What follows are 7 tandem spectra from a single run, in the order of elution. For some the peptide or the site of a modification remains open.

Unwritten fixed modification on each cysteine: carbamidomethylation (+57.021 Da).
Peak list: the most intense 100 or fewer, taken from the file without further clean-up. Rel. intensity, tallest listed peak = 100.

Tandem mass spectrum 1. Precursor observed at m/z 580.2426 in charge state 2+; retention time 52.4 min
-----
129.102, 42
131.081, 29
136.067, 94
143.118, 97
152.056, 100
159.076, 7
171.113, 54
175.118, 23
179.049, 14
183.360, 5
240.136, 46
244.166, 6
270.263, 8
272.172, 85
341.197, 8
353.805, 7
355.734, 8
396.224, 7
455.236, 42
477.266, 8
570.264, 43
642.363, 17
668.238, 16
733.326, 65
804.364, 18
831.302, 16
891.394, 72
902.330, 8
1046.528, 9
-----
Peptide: GLSAYDNS[+79.9663]PR [confident]
Elemental formula: C45H71N14O20P | Precursor error: -0.0 ppm | Protein: Bcl-2-associated transcription factor 1 (BCLAF1, Q9NYF8)
Peaks accounted for: int SA-CO at 131.081; a2 at 143.118; int SA at 159.076; b2 at 171.113; y1 at 175.118; b3-H2O at 240.136; y2 at 272.172; y3-H3PO4 at 341.197; y4-H3PO4 at 455.236; y5-H3PO4 at 570.264; y5 at 668.238; y6-H3PO4 at 733.326; y7-H3PO4 at 804.364; y6 at 831.302; y8-H3PO4 at 891.394; y7 at 902.330

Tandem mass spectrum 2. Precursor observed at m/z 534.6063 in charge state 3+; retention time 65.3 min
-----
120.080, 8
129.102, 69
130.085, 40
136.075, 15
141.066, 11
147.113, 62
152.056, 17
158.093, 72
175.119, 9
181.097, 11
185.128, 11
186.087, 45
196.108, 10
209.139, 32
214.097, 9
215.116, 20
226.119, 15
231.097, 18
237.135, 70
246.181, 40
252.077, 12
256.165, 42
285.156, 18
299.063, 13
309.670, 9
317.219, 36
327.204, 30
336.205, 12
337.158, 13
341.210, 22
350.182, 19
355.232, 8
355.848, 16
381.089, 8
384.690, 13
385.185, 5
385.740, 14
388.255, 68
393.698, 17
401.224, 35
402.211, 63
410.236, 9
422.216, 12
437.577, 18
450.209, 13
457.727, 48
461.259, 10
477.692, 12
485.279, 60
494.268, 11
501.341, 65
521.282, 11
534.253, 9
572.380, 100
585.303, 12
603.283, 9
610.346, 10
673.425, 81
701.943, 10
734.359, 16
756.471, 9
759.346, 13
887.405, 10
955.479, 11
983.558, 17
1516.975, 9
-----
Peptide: NAVHVS[+79.9663]GSPTALAAVK [tentative]; else NAVHVSGS[+79.9663]PTALAAVK [tentative]
The site of the modification is ambiguous.
Protein: Transcriptional regulator QRICH1 (QRICH1, Q2TAL8)
Peaks accounted for for the first candidate: y1-H2O at 129.102; y1-NH3 at 130.085; y1 at 147.113; a2 at 158.093; int AL at 185.128; b2 at 186.087; int VH-CO at 209.139; int VH at 237.135; y2 at 246.181; int ALA at 256.165; b3 at 285.156; y3 at 317.219; int ALAA at 327.204; int VHV at 336.205; int LAAV at 355.232; y8++ at 385.740; y4 at 388.255; b4 at 422.216; y5 at 501.341; b5 at 521.282; y6 at 572.380; y13-H3PO4++ at 610.346; y7 at 673.425; b8-H3PO4 at 734.359; y11-H3PO4 at 983.558

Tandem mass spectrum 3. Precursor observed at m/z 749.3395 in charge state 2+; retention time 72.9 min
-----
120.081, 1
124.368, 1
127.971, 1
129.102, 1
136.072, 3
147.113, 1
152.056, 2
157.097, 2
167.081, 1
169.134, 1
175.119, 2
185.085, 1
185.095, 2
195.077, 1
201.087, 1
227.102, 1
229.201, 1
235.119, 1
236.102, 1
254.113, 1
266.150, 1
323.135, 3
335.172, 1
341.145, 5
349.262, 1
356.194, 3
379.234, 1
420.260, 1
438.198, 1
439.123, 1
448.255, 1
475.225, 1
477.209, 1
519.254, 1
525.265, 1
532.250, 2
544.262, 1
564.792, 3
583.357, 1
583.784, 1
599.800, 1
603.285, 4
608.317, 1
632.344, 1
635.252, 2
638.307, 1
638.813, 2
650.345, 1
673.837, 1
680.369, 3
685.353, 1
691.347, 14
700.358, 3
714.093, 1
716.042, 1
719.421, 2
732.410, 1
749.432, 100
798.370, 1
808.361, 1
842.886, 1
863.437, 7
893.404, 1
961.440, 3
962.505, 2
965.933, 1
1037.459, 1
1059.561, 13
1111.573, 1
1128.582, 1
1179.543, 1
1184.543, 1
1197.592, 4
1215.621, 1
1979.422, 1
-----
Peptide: PSSS[+79.9663]PVIFAGGQDR [confident]
Elemental formula: C61H97N18O24P | Precursor error: -1.1 ppm | Protein: Poly(rC)-binding protein 2 (PCBP2, Q15366)
Peaks accounted for: immonium F at 120.081; a2 at 157.097; b2-H2O at 167.081; y1 at 175.119; b2 at 185.095; b3-H2O at 254.113; b4-H3PO4 at 341.145; b5-H3PO4 at 438.198; b4 at 439.123; y4 at 475.225; int S[+79.9663]PVI at 477.209; y5 at 532.250; y11-H3PO4++ at 564.792; y6 at 603.285; y12-H3PO4++ at 608.317; b7-H3PO4 at 650.345; parent-H3PO4++ at 700.358; y8 at 863.437; y9 at 962.505; y10 at 1059.561; y11-H3PO4 at 1128.582; y12-H3PO4 at 1215.621

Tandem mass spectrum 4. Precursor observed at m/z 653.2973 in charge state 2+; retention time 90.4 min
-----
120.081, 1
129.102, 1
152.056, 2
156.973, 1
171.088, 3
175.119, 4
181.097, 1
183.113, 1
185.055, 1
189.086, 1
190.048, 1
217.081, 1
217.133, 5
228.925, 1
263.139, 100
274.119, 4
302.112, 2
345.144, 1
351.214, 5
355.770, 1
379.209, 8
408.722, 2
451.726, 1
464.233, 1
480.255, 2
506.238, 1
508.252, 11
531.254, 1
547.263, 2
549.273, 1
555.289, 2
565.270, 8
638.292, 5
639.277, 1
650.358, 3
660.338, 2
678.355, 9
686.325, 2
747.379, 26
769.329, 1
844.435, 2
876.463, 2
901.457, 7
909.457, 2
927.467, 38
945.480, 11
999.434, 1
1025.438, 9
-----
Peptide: LGAHEGLS[+79.9663]PTPF [confident]
Elemental formula: C56H85N14O20P | Precursor error: -0.1 ppm | Protein: Transcription factor 12 (TCF12, Q99081)
Peaks accounted for: immonium F at 120.081; y2 at 263.139; a4 at 351.214; b4 at 379.209; a5 at 480.255; b5 at 508.252; b6-H2O at 547.263; b6 at 565.270; a7 at 650.358; b7 at 678.355; b8-H3PO4 at 747.379; b9-H3PO4 at 844.435; b10-H3PO4 at 945.480; b10-H2O at 1025.438

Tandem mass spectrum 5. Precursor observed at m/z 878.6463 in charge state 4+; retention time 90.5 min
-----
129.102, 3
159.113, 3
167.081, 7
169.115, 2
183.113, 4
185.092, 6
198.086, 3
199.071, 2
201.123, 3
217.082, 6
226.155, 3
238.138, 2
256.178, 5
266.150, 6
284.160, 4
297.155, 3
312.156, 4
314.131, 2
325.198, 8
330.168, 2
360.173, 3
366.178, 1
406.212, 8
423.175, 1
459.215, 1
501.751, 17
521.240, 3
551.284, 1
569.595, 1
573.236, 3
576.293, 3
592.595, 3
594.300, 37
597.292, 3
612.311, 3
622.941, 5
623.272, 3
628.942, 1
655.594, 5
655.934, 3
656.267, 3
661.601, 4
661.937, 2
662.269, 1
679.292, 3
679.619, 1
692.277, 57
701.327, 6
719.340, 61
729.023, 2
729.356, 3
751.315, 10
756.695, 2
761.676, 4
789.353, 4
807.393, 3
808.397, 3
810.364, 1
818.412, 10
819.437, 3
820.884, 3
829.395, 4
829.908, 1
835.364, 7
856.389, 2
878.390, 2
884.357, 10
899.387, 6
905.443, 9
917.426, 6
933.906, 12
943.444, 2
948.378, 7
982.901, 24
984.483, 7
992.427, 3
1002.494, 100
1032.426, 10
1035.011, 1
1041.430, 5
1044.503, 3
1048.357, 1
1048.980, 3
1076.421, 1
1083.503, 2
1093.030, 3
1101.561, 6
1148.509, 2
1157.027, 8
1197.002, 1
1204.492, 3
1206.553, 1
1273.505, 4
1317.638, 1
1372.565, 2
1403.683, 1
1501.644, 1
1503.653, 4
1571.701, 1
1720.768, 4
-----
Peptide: RVS[+79.9663]GPDPKPGSNCS[+79.9663]PAQSVLSEVPSVPTN[+0.9840]GMAK [fairly confident]
Elemental formula: C140H233N41O56P2S2 | Precursor error: -0.0 ppm | Protein: Ubiquitin-like modifier-activating enzyme 1 (UBA1, P22314)
Peaks accounted for: y1-H2O at 129.102; int PS-H2O at 167.081; int PS at 185.092; int SE-H2O at 199.071; y2-NH3 at 201.123; int SE at 217.082; int PK at 226.155; b2 at 256.178; int VPS-H2O at 266.150; int VPS at 284.160; int PAQ at 297.155; int LSE-H2O at 312.156; b3-H3PO4 at 325.198; int LSE at 330.168; y7++ at 360.173; y4 at 406.212; b3 at 423.175; b8++ at 459.215; y10++ at 501.751; y5 at 521.240; y11++ at 551.284; int PTN[+0.9840]GMA at 573.236; b6-H3PO4 at 594.300; int PSVPTN[+0.9840] at 597.292; b18+++ at 661.601; b18+++ iso1 at 661.937; b18+++ iso2 at 662.269; b6 at 692.277; y7-H2O at 701.327; y7 at 719.340; b14-H3PO4++ at 751.315; y8 at 818.412; b16-H3PO4++ at 835.364; b16++ at 884.357; b17-H3PO4++ at 899.387; y9 at 905.443; b8 at 917.426; b17++ at 948.378; b18-H2O++ at 982.901; y10-H2O at 984.483; y10 at 1002.494; b19-H2O++ at 1032.426; b19++ at 1041.430; b20-H3PO4++ at 1048.980; y11 at 1101.561; b22-H3PO4++ at 1157.027; b22-H2O++ at 1197.002; b23-H3PO4++ at 1206.553; y13 at 1317.638

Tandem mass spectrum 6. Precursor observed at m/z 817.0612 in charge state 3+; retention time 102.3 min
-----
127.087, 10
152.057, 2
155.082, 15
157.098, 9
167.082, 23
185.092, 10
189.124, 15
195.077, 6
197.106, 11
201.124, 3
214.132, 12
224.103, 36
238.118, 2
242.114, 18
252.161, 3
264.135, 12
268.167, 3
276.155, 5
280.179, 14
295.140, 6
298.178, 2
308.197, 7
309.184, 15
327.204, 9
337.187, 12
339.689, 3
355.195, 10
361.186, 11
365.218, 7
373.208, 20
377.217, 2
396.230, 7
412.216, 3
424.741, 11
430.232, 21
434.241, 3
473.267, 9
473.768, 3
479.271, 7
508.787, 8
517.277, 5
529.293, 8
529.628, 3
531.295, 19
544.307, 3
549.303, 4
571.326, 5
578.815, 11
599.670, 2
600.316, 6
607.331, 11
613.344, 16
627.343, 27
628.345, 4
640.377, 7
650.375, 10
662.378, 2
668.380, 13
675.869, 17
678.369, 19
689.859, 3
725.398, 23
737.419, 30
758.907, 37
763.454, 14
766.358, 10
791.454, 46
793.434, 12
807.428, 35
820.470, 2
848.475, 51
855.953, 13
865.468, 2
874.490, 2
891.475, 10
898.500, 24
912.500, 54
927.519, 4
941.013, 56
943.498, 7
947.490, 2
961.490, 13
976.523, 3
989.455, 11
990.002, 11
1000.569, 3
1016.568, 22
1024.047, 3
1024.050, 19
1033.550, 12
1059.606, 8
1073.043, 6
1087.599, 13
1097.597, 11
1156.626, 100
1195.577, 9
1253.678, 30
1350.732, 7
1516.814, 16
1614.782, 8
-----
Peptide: no reliable match

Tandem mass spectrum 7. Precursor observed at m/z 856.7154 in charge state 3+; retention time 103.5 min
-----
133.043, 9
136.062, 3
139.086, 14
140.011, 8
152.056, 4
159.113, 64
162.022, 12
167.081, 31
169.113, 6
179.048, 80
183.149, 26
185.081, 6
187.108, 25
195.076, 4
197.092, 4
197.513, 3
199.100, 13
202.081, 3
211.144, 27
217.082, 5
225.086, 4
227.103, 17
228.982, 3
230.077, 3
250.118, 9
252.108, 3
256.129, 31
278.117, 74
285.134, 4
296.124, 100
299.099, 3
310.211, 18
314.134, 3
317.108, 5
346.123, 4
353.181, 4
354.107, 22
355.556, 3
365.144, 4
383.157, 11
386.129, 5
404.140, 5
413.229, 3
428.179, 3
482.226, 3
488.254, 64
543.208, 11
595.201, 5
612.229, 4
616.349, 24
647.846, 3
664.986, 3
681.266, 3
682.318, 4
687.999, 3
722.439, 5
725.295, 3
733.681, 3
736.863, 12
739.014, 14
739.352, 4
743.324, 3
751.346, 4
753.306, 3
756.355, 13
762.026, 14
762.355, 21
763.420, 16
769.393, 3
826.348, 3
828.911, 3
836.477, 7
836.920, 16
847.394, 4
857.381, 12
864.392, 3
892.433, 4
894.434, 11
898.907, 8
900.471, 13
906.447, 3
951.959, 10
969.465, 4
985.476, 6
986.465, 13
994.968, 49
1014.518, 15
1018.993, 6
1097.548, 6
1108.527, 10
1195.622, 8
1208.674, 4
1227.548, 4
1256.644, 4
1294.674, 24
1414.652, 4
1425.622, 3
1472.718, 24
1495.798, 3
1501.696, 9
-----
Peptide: SVS[+79.9663]PESNDSISEELNHFKPIVC [confident]
Elemental formula: C106H167N28O42PS | Precursor error: -0.3 ppm | Protein: E3 ubiquitin-protein ligase RNF169 (RNF169, Q8NCN4)
Peaks accounted for: immonium C(cam) at 133.043; a2 at 159.113; y1 at 179.048; int PI-CO at 183.149; b2 at 187.108; int SN at 202.081; int PI at 211.144; int ES at 217.082; int PE at 227.103; int ND at 230.077; int NH at 252.108; b3-H3PO4 at 256.129; y2 at 278.117; int HF at 285.134; int PES-H2O at 296.124; int SND-H2O at 299.099; int PIV at 310.211; int PES at 314.134; int SND at 317.108; int SEE at 346.123; b4-H3PO4 at 353.181; b3 at 354.107; int SNDS at 404.140; int HFK at 413.229; int PESN at 428.179; b5-H3PO4 at 482.226; y4 at 488.254; int PESND at 543.208; y5 at 616.349; y12++ at 736.863; y19+++ at 739.014; y19+++ iso1 at 739.352; y6 at 763.420; y14++ at 836.920; y15++ at 894.434; y7 at 900.471; y17-NH3++ at 986.465; y17++ at 994.968; y8 at 1014.518; y10 at 1256.644; y12 at 1472.718

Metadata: The sample material stems from Homo sapiens. The study asks how bone marrow adipocytes change the signalling of acute lymphoblastic leukaemia cells. Nalm-6 cells were co-cultured with 3T3-L1 adipocytes or pre-adipocytes for 24 or 72 h, then profiled by label-free phosphoproteomics. There were two biological replicates per condition, each injected twice. Conditions of this sample: strain: Nalm-6; material: leukaemia cells isolated from co-culture; health: acute lymphoblastic leukaemia; medium: RPMI 1640 with 10% FBS; extract: phosphopeptides (TiO2 enrichment). Enzyme used for proteolysis: trypsin. The data come from Q Exactive.